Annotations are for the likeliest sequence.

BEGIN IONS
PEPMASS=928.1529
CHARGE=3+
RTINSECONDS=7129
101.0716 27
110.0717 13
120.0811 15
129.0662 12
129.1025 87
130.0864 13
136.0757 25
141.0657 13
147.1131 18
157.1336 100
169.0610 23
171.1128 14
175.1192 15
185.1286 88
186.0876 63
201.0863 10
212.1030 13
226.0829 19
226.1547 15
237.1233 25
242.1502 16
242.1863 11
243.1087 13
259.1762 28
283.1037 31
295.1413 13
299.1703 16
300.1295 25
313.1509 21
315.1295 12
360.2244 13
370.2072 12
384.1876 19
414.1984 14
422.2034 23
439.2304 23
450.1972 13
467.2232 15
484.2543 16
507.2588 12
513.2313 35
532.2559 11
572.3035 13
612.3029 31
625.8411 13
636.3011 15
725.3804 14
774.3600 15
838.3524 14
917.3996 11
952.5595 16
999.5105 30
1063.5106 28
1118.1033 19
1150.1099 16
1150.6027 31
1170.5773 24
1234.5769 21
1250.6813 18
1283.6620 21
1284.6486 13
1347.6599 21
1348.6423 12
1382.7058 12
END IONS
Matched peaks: 147.1131 y1 +K; 360.2244 y3 +NV; 507.2588 y4 +M[Oxidation]; 636.3011 y5 +E; 838.3524 y7 +SD; 1063.5106 y9 +PK; 532.2559 y9 2+; 1234.5769 y11 +GN; 1347.6599 y12 +L; 1150.1099 y21 2+; 185.1286 b2 +AL; 242.1502 b3 +G; 370.2072 b4 +Q; 484.2543 b5 +N; 129.1025 y1-H2O; 130.0864 y1-NH3; 572.3035 y5-CH4SO; 774.3600 y7-CH4SO; 999.5105 y9-CH4SO; 1170.5773 y11-CH4SO; 1283.6620 y12-CH4SO; 1118.1033 y21-CH4SO 2+; 467.2232 b5-NH3; 157.1336 a2; 295.1413 internal NPT-H2O; 299.1703 internal LGQ; 300.1295 internal GQN; 313.1509 internal NPT; 315.1295 internal NAE; 384.1876 internal PTNA; 414.1984 internal NAEV; 513.2313 internal PTNAE; 612.3029 internal PTNAEV; 101.0716 immonium Q; 1150.6027 y21 2+ M+1
Top candidate: ALGQNPTNAEVLKVLGNPKSDEM[Oxidation]NVK (90%)
Formula: C118H200N34O41S
Monoisotopic mass: 2781.4331 Da
Precursor error: +1.4 ppm
Matched intensity: 63%
Bonds covered: 12 of 25
Protein match: Myosin light polypeptide 6 (MYL6, P60660)
Neutral mass: 2781.437 Da
Order not shown by the fragments: A1-L2, P6-V14, G16-N17, P18-K19, S20-D21, N24-V25

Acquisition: Sample from Homo sapiens. Protein cleavage by trypsin. Fragmented by HCD.